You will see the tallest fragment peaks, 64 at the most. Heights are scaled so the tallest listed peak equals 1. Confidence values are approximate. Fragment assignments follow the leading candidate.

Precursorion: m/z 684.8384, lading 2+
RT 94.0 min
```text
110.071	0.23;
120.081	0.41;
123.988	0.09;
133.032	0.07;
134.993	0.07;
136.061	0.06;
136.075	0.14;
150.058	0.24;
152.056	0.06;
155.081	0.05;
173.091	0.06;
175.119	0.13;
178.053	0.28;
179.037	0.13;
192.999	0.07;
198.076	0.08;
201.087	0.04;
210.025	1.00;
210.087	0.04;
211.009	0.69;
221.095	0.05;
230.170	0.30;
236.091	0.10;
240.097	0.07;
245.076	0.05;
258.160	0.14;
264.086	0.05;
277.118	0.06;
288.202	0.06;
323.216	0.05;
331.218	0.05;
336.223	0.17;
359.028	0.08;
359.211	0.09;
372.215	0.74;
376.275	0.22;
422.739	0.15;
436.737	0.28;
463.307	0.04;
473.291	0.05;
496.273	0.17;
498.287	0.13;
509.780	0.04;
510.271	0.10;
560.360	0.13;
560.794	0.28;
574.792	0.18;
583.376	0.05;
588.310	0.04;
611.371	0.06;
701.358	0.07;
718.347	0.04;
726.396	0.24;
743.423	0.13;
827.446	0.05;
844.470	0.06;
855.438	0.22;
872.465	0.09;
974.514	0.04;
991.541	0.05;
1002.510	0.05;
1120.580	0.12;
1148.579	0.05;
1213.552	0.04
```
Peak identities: Imm-F at 120.08 | y1 at 150.06 | y2 at 221.10 | intact tag at 230.17 | a1 at 331.22 | b1 at 359.21 | b4++ at 372.22 | b5++ at 436.74 | b2-NH3 at 498.29 | b6++ at 510.27 | b7++ at 574.79 | b3-NH3 at 611.37 | b4-NH3 at 726.40 | b4 at 743.42 | a5 at 844.47 | b5-NH3 at 855.44 | b5 at 872.47 | b6-NH3 at 1002.51 | a7 at 1120.58 | b7 at 1148.58
Peptide: [TMT6plex]-Q[Deamidated]RIDEFEAM
Assignment confidence: 99%
Mods: a TMT 6/10/11-plex tag on the N-terminus and deamidation on Q1; Elemental formula: C56[13C]4H94N13[15N]O20S; Calculated mass: 1367.6594 Da; Precursor mass error: +2.1 ppm; Backbone bonds with an ion: 6 of 8; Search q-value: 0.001; Protein match: Radixin (RDX, P35241); Location: 575-583; Organism: Homo sapiens; Observed mass: 1367.662 Da; Residues whose order the peaks leave open: R2-D4

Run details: Origin (species): Homo sapiens. Recorded for this sample: strain: HuCCT1; material: biliary tract cancer cells; extract: whole proteome. Protease: trypsin. Instrument = Q Exactive.